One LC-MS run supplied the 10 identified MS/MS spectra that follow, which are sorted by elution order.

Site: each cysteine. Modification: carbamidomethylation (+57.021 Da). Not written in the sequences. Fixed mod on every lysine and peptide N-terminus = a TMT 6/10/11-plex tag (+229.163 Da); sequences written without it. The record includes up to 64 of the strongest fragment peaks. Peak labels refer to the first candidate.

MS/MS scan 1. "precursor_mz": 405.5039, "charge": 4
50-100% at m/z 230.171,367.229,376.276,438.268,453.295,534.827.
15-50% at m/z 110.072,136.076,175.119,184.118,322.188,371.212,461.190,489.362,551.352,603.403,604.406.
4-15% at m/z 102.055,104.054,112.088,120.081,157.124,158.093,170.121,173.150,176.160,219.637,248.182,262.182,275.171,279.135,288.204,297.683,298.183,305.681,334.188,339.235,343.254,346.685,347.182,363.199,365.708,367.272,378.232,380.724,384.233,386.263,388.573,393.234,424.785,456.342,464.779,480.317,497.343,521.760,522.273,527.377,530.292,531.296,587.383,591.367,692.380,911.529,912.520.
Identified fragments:
110.072  Imm-H
136.076  Imm-Y
184.118  b1++
219.637  b2++
230.171  whole tag
339.235  a1
367.229  b1
367.272  y2++
376.276  y1
424.785  y3++
438.268  b2
453.295  y4++
534.827  y5++
551.352  b3
591.367  y6++
Peptide candidates:
  HALYGDKK, 0.99
Chemical formula: C66[13C]12H126N15[15N]3O18
Calculated monoisotopic mass: 1617.9811 Da
Precursor mass error: +3.3 ppm
Matched intensity: 55%
Protein's organism: Rattus norvegicus
Neutral mass: 1617.986 Da

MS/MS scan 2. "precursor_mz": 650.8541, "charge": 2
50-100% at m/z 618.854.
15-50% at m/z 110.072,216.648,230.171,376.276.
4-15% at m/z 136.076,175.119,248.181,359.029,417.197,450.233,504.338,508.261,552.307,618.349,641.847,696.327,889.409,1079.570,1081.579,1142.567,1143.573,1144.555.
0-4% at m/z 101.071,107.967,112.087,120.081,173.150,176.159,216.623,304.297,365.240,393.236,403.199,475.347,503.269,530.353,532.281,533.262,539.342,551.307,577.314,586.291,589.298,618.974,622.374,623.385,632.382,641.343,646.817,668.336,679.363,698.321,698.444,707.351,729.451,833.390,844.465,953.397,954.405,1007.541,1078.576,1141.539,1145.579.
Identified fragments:
101.071  Imm-Q
136.076  Imm-Y
230.171  whole tag
365.240  a1
376.276  y1
393.236  b1
508.261  b2
530.353  y3-CH4SO
551.307  a3
577.314  y3-NH3
618.854  parent-CH4SO++
641.847  parent-H2O++
679.363  a4
707.351  b4
729.451  y5-CH4SO
Peptide candidates:
  YDAQAM[Oxidation]K, 0.90
Chemical formula: C51[13C]8H95N11[15N]2O17S
Calculated monoisotopic mass: 1299.6899 Da
Precursor mass error: +2.9 ppm
Matched intensity: 45%
Protein's organism: Rattus norvegicus
Neutral mass: 1299.694 Da

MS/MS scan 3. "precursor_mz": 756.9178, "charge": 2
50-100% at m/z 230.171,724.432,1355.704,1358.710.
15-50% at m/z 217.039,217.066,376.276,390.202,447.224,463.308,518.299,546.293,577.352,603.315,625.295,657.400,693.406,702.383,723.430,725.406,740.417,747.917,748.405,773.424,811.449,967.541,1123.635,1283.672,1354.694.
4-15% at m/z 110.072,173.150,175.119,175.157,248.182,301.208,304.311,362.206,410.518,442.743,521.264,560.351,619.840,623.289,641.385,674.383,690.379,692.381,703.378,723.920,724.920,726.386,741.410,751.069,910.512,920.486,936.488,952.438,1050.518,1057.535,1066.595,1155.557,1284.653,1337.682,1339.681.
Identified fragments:
230.171  whole tag
362.206  a1
376.276  y1
390.202  b1
447.224  b2
463.308  y2
518.299  a3
546.293  b3
577.352  y3
603.315  b4
674.383  a5
702.383  b5
740.417  y4
747.917  parent-H2O++
748.405  parent-NH3++
773.424  b6
811.449  y5
910.512  y6
936.488  b7
967.541  y7
1050.518  b8
1066.595  y8
1123.635  y9
Peptide candidates:
  CGVGVAYNSK, 0.99
Chemical formula: C60[13C]8H111N15[15N]2O19S
Calculated monoisotopic mass: 1511.8172 Da
Precursor mass error: +2.5 ppm
Matched intensity: 51%
Neutral mass: 1511.821 Da

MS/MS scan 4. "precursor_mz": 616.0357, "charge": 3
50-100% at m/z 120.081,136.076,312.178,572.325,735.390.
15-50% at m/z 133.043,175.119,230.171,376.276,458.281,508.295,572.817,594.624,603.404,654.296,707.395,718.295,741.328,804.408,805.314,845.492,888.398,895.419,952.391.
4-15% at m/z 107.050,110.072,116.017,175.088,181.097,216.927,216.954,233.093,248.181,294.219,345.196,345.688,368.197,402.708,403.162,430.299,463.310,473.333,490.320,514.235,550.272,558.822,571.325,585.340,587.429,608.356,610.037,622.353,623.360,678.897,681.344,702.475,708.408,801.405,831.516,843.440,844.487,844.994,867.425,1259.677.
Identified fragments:
230.171  whole tag
294.219  b1++
376.276  y1
490.320  y2
508.295  b5++
572.817  b6++
587.429  b1
603.404  y3
610.037  parent-H2O+++
622.353  b7++
678.897  b8++
702.475  y4
831.516  y5
1259.677  y9
Peptide candidates:
  KPSEDEVLNK, 0.90
Chemical formula: C73[13C]12H143N16[15N]3O25
Calculated monoisotopic mass: 1845.0816 Da
Precursor mass error: +2.0 ppm
Matched intensity: 15%
Protein's organism: Rattus norvegicus
Neutral mass: 1845.085 Da

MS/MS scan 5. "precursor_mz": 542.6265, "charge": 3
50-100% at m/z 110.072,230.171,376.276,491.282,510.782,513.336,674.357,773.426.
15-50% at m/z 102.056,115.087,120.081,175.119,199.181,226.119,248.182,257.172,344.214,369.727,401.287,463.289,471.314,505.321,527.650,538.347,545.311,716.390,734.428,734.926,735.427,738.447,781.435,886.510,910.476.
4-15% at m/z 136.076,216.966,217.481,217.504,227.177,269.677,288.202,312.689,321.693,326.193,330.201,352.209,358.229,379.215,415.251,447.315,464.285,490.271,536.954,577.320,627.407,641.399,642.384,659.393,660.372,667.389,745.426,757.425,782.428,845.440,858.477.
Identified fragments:
102.056  Imm-E
110.072  Imm-H
120.081  Imm-F
175.119  y1
230.171  whole tag
269.677  y4++
288.202  y2
344.214  b1
401.287  y3
463.289  a2
491.282  b2
536.954  parent-NH3+++
538.347  y4
667.389  y5
716.390  b4
781.435  y6
845.440  b5
910.476  y7
Peptide candidates:
  NFPQENEHLLR, 0.99
Chemical formula: C69[13C]4H113N20[15N]O21
Calculated monoisotopic mass: 1624.8524 Da
Precursor mass error: +3.2 ppm
Matched intensity: 37%
Protein's organism: Rattus norvegicus
Neutral mass: 1624.858 Da
Further peaks fit a co-eluting peptide: DTVEVLPQHK, charge 3, m/z 541.99; its peaks: y1 376.276, y2 513.336, b3 545.311, b4 674.357, y4 738.447, b5 773.426, b6 886.510

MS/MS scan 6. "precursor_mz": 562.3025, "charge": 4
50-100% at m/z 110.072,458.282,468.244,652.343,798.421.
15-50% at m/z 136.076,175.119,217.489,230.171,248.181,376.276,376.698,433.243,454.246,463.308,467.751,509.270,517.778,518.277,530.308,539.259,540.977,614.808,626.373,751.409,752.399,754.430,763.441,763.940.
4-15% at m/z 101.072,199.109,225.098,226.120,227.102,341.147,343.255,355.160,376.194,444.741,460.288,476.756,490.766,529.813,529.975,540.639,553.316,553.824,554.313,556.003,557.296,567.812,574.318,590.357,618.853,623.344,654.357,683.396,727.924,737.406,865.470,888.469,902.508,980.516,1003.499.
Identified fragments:
101.072  Imm-Q
110.072  Imm-H
136.076  Imm-Y
230.171  whole tag
341.147  int NPE
355.160  int PEQ
376.276  y1
376.698  b6++
433.243  b7++
463.308  y2
467.751  b8-H2O++
476.756  b8++
490.766  y6++
518.277  b9-H2O++
567.812  b10-H2O++
623.344  b5
626.373  y3
737.406  y4-NH3
752.399  b6
754.430  y4
865.470  b7
980.516  y6
Peptide candidates:
  HGAGAEISTVNPEQYSK, 0.99
Chemical formula: C92[13C]8H158N24[15N]2O32
Calculated monoisotopic mass: 2245.1745 Da
Precursor mass error: +2.9 ppm
Matched intensity: 35%
Neutral mass: 2245.181 Da

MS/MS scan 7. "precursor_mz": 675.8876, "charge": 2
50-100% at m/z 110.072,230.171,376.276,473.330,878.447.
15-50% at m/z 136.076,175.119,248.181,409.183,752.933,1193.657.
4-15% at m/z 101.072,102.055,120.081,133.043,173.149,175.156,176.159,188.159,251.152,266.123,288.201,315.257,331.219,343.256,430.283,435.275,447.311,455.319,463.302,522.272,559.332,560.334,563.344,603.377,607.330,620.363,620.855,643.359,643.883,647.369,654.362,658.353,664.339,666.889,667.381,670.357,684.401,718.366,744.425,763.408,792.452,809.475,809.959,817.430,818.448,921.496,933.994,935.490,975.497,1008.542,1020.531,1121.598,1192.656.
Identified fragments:
102.055  Imm-E
120.081  Imm-F
230.171  whole tag
331.219  b1
376.276  y1
455.319  y2-H2O
473.330  y2
607.330  b3
666.889  parent-H2O++
667.381  parent-NH3++
878.447  b6
975.497  b7
Peptide candidates:
  TFEGVDPK, 0.99
Chemical formula: C56[13C]8H101N11[15N]2O18
Calculated monoisotopic mass: 1349.7597 Da
Precursor mass error: +0.7 ppm
Matched intensity: 42%
Protein's organism: Rattus norvegicus
Neutral mass: 1349.761 Da

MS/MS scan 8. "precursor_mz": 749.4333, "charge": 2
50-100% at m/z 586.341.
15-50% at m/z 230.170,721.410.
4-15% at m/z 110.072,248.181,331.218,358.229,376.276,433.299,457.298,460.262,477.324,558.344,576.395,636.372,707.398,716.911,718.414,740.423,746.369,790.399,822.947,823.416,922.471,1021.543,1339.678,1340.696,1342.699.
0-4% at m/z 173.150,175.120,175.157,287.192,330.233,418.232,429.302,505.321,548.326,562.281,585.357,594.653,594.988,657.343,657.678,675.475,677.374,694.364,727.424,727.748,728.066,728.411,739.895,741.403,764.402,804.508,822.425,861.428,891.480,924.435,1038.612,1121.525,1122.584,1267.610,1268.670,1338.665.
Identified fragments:
230.170  whole tag
331.218  b1
376.276  y1
460.262  b2
477.324  y2
576.395  y3
694.364  b4
740.423  parent-H2O++
804.508  y5
823.416  b5
922.471  b6
1021.543  b7
1038.612  y7
1122.584  b8
Peptide candidates:
  TESFEVVTK, 0.90
Chemical formula: C62[13C]8H114N12[15N]2O21
Calculated monoisotopic mass: 1496.8492 Da
Precursor mass error: +1.9 ppm
Matched intensity: 21%
Protein's organism: Rattus norvegicus
Neutral mass: 1496.852 Da
Further peaks fit a co-eluting peptide: GMGSLDAMEK, charge 2, m/z 748.90; its peaks: b2 418.232, y2 505.321, y4 707.398, b6 790.399, y5 822.425, b9 1121.525

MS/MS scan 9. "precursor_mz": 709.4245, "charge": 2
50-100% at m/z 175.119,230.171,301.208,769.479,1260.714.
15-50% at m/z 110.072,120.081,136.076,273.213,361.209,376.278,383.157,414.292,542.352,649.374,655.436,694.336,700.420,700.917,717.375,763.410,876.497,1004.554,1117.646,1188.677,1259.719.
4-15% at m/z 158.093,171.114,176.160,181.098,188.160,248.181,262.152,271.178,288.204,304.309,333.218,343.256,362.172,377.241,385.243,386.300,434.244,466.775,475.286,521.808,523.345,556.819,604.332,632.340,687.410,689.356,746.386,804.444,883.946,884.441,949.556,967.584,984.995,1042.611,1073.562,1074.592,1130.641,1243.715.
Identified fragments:
136.076  Imm-Y
158.093  y1-NH3
175.119  y1
230.171  whole tag
271.178  y2-NH3
273.213  a1
288.204  y2
301.208  b1
362.172  int PTY
386.300  a2
414.292  b2
434.244  y3-NH3
542.352  b3
632.340  y5-NH3
649.374  y5
655.436  b4
700.420  parent-H2O++
700.917  parent-NH3++
746.386  y6-NH3
763.410  y6
769.479  b5
876.497  y7
967.584  b7
1004.554  y8
1117.646  y9
1130.641  b8
Peptide candidates:
  AIQLNPTYIR, 0.99
Chemical formula: C62[13C]4H109N16[15N]O17
Calculated monoisotopic mass: 1416.8292 Da
Precursor mass error: +3.7 ppm
Matched intensity: 59%
Protein's organism: Rattus norvegicus
Neutral mass: 1416.834 Da

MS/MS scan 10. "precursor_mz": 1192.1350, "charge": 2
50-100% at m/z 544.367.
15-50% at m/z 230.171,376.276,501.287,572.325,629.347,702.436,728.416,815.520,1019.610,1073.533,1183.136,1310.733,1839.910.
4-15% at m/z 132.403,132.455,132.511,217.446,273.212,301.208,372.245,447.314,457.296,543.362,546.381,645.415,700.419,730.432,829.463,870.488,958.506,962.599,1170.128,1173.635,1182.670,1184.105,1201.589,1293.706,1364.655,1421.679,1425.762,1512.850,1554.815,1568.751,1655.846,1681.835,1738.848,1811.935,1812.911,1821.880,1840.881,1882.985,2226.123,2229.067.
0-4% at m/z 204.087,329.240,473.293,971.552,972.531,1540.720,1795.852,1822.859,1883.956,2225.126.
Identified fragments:
230.171  whole tag
273.212  a1
301.208  b1
372.245  b2
376.276  y1
447.314  y2
473.293  a3
501.287  b3
544.367  y3
572.325  b4
629.347  b5
645.415  y4
700.419  a6
702.436  y5
728.416  b6
815.520  y6
829.463  b7
958.506  b8
1019.610  y8
1073.533  b9
1182.670  y9
1183.136  parent-H2O++
1201.589  b10
1293.706  y10-NH3
1310.733  y10
1364.655  b11
1421.679  b12
1425.762  y11
1554.815  y12
1568.751  b13
1655.846  y13
1681.835  b14
1738.848  b15
1811.935  y15
1821.880  b16-H2O
1822.859  b16-NH3
1839.910  b16
1882.985  y16
Peptide candidates:
  AAEAGVTEDQYGFLGTPAK, 0.99
Chemical formula: C101[13C]8H169N23[15N]2O34
Calculated monoisotopic mass: 2382.2473 Da
Precursor mass error: +3.4 ppm
Matched intensity: 81%
Protein's organism: Rattus norvegicus
Neutral mass: 2382.255 Da

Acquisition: The sample material stems from Rattus norvegicus. The peptides result from digestion with trypsin. Measured on Q Exactive HF (HCD).